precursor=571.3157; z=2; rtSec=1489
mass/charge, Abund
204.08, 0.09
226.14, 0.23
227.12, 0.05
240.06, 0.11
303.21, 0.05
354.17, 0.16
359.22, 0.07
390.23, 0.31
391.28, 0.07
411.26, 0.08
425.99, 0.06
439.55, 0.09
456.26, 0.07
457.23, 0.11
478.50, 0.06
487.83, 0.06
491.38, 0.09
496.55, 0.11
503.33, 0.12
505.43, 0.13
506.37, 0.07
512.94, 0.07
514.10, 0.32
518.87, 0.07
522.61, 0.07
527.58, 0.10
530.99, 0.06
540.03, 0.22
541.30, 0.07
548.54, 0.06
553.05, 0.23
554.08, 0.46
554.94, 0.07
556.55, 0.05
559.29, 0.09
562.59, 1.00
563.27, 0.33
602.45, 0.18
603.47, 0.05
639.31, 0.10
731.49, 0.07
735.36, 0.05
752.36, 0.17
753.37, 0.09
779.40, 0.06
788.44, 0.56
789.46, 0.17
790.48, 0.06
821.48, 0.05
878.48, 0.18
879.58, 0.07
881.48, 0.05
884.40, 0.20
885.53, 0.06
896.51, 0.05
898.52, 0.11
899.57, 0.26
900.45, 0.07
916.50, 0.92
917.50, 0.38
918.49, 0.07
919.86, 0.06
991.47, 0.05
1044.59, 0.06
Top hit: PQQGEVISVGK 99%
Modified residues: none; Formula: C49H84N14O17; Monoisotopic mass: 1140.6139 Da; Error: +2.6 ppm; Bond coverage: 9 of 10; Protein match: Co-chaperonin GroES (groES, A0A4Q0T2Y8); Protein positions: 37-47; Precursor neutral mass: 1140.617 Da; Residues whose order the peaks leave open: G10-K11
Ion assignments:
parent-H2O^2: 562.59
y9: 916.50
y8: 788.44
y9 iso1: 917.50
parent-NH3^2: 563.27
y4: 390.23
y9-NH3: 899.57
b2: 226.14
y6: 602.45
b7: 752.36
y8 iso1: 789.46
b3: 354.17
y5: 503.33
y9-H2O: 898.52
b6: 639.31
y2: 204.08
b7 iso1: 753.37
b4: 411.26
y7: 731.49
y9-NH3 iso1: 900.45
y4 iso1: 391.28
y10: 1044.59
y3: 303.21
b7-NH3: 735.36
y6 iso1: 603.47
b8-H2O: 821.48

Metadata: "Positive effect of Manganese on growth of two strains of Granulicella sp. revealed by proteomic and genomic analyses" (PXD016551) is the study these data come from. Organism(s): Granulicella sp. Experimental condition: strain: 5B5; genome: CP046444; material: cells (cytosolic protein extract); time: day 4 of growth; medium: PSYL5 medium. Enzyme used for proteolysis: trypsin. Run on LTQ Orbitrap Velos, fragmented with CID. Expect fragment mass errors of up to 0.5 m/z.